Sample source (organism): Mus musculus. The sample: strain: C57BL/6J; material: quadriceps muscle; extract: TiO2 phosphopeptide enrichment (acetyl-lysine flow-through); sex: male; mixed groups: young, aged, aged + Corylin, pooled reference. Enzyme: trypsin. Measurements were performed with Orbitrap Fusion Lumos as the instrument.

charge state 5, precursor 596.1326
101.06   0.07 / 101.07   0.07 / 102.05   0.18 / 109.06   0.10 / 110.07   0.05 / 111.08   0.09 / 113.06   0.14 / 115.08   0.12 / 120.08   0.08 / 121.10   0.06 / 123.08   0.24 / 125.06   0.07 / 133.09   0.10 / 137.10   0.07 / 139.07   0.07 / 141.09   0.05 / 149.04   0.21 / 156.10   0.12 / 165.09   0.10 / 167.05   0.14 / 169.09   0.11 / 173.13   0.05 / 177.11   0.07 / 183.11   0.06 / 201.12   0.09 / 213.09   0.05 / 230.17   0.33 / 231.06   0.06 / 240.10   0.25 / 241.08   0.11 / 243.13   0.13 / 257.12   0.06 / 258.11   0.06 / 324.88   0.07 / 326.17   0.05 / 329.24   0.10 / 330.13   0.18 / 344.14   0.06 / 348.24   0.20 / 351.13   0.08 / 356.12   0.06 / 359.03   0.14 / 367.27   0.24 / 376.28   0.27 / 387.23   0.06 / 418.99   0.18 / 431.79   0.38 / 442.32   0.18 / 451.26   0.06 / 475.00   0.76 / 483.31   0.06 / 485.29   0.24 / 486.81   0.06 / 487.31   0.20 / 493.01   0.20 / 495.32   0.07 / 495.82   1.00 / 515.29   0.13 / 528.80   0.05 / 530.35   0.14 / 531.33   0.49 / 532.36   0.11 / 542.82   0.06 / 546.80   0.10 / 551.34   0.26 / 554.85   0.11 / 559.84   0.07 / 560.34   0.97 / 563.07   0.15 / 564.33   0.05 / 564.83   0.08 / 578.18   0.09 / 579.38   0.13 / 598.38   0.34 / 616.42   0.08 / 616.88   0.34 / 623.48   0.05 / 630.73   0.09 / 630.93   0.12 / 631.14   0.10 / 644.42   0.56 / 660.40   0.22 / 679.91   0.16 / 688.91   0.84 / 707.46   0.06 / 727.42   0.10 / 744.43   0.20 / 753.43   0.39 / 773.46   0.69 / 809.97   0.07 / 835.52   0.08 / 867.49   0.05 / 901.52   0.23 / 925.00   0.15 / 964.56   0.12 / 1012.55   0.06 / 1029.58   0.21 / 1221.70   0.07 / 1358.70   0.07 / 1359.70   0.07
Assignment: [TMT6plex]-TK[Lactyl]LEQQVDDLEGSLEQEK[TMT6plex]K[TMT6plex]
ID confidence: medium, 75%
Measured neutral mass: 2975.627 Da
Peak assignments: [(101.07, "immonium Q"), (102.05, "immonium E"), (173.13, "SL-CO internal"), (183.11, "SL-H2O internal"), (201.12, "SL internal"), (230.17, "cleaved tag"), (231.06, "DD internal"), (240.10, "EQ-H2O internal"), (243.13, "LE internal"), (257.12, "QQ internal"), (258.11, "EQ internal"), (330.13, "VDD internal"), (344.14, "DDL internal"), (367.27, "y_2²⁺"), (376.28, "y_1"), (387.23, "b_4²⁺"), (431.79, "y_3²⁺"), (451.26, "b_5²⁺"), (486.81, "y_4-H2O²⁺"), (487.31, "y_4-NH3²⁺"), (495.82, "y_4²⁺"), (515.29, "b_6²⁺"), (531.33, "b_2"), (551.34, "y_5-H2O²⁺"), (560.34, "y_5²⁺"), (564.83, "b_7²⁺"), (616.42, "a_3"), (616.88, "y_6²⁺"), (644.42, "b_3"), (660.40, "y_7²⁺"), (679.91, "y_8-H2O²⁺"), (688.91, "y_8²⁺"), (744.43, "y_9-H2O²⁺"), (753.43, "y_9²⁺"), (773.46, "b_4"), (809.97, "y_10²⁺"), (867.49, "y_11²⁺"), (901.52, "b_5"), (925.00, "y_12²⁺"), (1012.55, "b_6-NH3"), (1029.58, "b_6"), (1358.70, "b_9"), (1359.70, "b_9+i")]